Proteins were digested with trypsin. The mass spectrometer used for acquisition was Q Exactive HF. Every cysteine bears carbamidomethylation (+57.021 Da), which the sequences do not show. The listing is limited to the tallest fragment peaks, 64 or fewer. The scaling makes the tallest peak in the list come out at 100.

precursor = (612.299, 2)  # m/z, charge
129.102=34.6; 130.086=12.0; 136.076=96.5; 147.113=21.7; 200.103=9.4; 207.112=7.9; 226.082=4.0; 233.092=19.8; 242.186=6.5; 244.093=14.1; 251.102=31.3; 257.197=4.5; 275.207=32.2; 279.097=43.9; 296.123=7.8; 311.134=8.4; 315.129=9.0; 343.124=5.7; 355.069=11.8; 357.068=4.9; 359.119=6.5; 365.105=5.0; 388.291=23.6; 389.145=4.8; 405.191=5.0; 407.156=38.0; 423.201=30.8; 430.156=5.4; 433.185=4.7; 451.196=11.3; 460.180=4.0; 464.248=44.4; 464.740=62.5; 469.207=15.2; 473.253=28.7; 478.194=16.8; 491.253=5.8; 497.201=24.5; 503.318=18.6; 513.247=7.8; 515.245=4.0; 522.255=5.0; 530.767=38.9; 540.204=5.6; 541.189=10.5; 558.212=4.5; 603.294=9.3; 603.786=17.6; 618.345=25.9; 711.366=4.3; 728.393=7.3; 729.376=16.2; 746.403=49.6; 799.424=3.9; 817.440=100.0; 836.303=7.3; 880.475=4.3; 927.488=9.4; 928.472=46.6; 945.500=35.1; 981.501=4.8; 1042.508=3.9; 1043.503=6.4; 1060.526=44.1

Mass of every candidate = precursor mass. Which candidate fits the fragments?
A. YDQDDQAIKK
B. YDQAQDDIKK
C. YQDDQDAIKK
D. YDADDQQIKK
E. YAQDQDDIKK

YDQAQDDIKK, choice B. Matched b and y ions stand at 11 for A, 15 for B, 8 for C, 9 for D and 10 for E.

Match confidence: 99%
Matched peaks: 129.102 y1-H2O, 130.086 y1-NH3, 136.076 imm(Y), 147.113 y1, 200.103 internal QA, 242.186 internal IK, 244.093 internal DQ, 251.102 a2, 257.197 y2-H2O, 275.207 y2, 279.097 b2, 315.129 internal DQA, 359.119 internal QDD, 388.291 y3, 389.145 b3-H2O, 407.156 b3, 430.156 internal AQDD, 460.180 b4-H2O, 464.248 y8-H2O 2+, 464.740 y8-NH3 2+, 473.253 y8 2+, 478.194 b4, 503.318 y4, 522.255 y9-NH3 2+, 530.767 y9 2+, 603.294 precursor-H2O 2+, 603.786 precursor-NH3 2+, 618.345 y5, 728.393 y6-H2O, 729.376 y6-NH3, 746.403 y6, 799.424 y7-H2O, 817.440 y7, 836.303 b7, 927.488 y8-H2O, 928.472 y8-NH3, 945.500 y8, 1042.508 y9-H2O, 1043.503 y9-NH3, 1060.526 y9